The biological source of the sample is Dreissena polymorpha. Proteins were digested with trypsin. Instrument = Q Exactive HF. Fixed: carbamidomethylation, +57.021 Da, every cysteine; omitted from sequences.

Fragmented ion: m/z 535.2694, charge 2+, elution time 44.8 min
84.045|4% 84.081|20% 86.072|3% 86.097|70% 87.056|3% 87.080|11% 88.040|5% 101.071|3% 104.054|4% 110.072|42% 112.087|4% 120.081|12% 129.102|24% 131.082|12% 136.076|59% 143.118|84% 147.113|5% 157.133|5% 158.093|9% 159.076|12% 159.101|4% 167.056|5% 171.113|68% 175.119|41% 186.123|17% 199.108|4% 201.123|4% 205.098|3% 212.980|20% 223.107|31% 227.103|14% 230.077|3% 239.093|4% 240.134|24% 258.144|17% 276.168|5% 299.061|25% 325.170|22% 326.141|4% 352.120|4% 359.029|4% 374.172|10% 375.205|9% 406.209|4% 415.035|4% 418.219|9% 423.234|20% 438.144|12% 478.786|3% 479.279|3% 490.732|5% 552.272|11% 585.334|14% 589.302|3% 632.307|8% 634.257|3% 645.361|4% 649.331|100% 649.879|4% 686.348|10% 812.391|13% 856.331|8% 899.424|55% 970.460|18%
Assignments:
175.119	y1 +R
276.168	y2 +T
423.234	y3 +F
552.272	y4 +E
649.331	y5 +P
325.170	y5^2
812.391	y6 +Y
899.424	y7 +S
970.460	y8 +A
171.113	b2 +VA
258.144	b3 +S
158.093	y1-NH3
406.209	y3-NH3
632.307	y5-NH3
240.134	b3-H2O
143.118	a2
131.082	internal-AS-CO
159.076	internal-AS
199.108	internal-PE-CO
227.103	internal-PE
374.172	internal-PEF
84.045	Imm-E-H2O
112.087	Imm-R-NH3
120.081	Imm-F
136.076	Imm-Y
Suggested sequence: VASYPEFTR [99%]
Mods: none; Elemental formula: C49H72N12O15; Theoretical neutral mass: 1068.5240 Da; Error: +0.2 ppm; Matched intensity: 61%; Order not shown by the fragments: none